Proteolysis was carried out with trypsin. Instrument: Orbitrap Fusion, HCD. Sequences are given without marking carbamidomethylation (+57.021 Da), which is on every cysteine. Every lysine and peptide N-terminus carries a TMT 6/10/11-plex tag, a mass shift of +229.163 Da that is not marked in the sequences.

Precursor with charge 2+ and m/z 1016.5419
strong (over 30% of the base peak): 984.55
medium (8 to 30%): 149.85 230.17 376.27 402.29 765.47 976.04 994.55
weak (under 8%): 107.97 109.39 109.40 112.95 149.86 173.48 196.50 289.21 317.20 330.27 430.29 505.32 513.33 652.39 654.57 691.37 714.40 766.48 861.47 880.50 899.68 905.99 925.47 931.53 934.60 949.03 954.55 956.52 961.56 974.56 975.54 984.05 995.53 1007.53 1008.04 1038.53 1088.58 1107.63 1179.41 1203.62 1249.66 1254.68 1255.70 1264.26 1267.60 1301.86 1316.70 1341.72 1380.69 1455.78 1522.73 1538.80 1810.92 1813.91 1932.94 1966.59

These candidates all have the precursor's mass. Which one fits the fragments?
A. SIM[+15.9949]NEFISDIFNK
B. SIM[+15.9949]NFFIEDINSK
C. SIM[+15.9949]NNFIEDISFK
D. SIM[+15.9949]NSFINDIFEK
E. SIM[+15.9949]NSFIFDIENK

Candidate D. For the b and y ions, the match counts are 6 for A, 6 for B, 6 for C, 17 for D and 11 for E.

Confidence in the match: 0.99
Assigned peaks: 376.27 [y_1]; 505.32 [y_2]; 652.39 [y_3]; 765.47 [y_4]; 880.50 [y_5]; 994.55 [y_6]; 1107.63 [y_7]; 1254.68 [y_8]; 1341.72 [y_9]; 1455.78 [y_10]; 317.20 [b_1]; 430.29 [b_2]; 691.37 [b_4]; 925.47 [b_6]; 1038.53 [b_7]; 1267.60 [b_9]; 1380.69 [b_10]; 1538.80 [y_11-64]; 513.33 [b_3-64]; 714.40 [b_5-64]; 861.47 [b_6-64]; 1203.62 [b_9-64]; 1316.70 [b_10-64]; 289.21 [a_1]; 402.29 [a_2]; 984.55 [prec-64(2+)]; 1007.53 [prec-18(2+)]; 1008.04 [prec-17(2+)]; 230.17 [intact tag]